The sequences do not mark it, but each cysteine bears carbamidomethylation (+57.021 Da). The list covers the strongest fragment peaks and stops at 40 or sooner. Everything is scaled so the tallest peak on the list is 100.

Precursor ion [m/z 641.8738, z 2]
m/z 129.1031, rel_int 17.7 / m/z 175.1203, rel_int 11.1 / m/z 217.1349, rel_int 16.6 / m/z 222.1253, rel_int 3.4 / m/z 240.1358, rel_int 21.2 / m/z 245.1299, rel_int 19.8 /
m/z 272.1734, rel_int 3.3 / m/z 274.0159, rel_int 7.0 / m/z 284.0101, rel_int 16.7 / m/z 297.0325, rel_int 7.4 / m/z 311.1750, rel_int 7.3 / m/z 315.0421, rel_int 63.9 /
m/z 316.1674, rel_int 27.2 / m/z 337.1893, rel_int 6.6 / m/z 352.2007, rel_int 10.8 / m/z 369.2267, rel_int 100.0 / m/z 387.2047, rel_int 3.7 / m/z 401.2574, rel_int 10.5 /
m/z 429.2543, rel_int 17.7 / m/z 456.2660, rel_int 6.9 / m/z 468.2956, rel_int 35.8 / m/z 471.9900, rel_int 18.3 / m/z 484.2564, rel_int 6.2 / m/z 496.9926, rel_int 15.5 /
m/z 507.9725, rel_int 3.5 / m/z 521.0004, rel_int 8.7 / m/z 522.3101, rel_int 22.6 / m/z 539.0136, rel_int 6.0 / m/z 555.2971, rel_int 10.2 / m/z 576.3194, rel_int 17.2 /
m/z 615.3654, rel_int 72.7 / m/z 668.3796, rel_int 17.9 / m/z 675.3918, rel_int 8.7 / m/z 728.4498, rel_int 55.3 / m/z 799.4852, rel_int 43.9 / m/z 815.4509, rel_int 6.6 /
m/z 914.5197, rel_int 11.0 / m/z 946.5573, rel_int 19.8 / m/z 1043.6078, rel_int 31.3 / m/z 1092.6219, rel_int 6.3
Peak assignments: 175.1203 y1 +R, 272.1734 y2 +P, 369.2267 y3 +P, 468.2956 y4 +V, 615.3654 y5 +F, 728.4498 y6 +L, 799.4852 y7 +A, 946.5573 y8 +F, 1043.6078 y9 +P, 522.3101 y9^2+, 240.1358 b2 +[Gln->pyro-Glu]-QK, 337.1893 b3 +P, 484.2564 b4 +F, 555.2971 b5 +A, 668.3796 b6 +L, 815.4509 b7 +F, 914.5197 b8 +V, 352.2007 y3-NH3, 222.1253 b2-H2O, 456.2660 a4, 217.1349 int(PF-CO), 245.1299 int(PF), 316.1674 int(PFA), 429.2543 int(PFAL), 576.3194 int(PFALF), 675.3918 int(PFALFV)
Candidate sequences:
1. [Gln->pyro-Glu]-QKPFALFVPPR | 99%
Mods: cyclisation to pyroglutamate on the N-terminus; Molecular formula: C64H95N15O13; Calculated monoisotopic mass: 1281.7234 Da; Mass error: +7.5 ppm; Intensity explained: 76%; Cleavages seen: 9 of 10; Protein: Synaptonemal complex protein 1 (SYCP1, Q15431); Position in protein: 4-14; Taxon: Homo sapiens; Precursor neutral mass: 1281.733 Da

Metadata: The sample originates from Homo sapiens. Protein cleavage by trypsin. Fragmentation mode: HCD.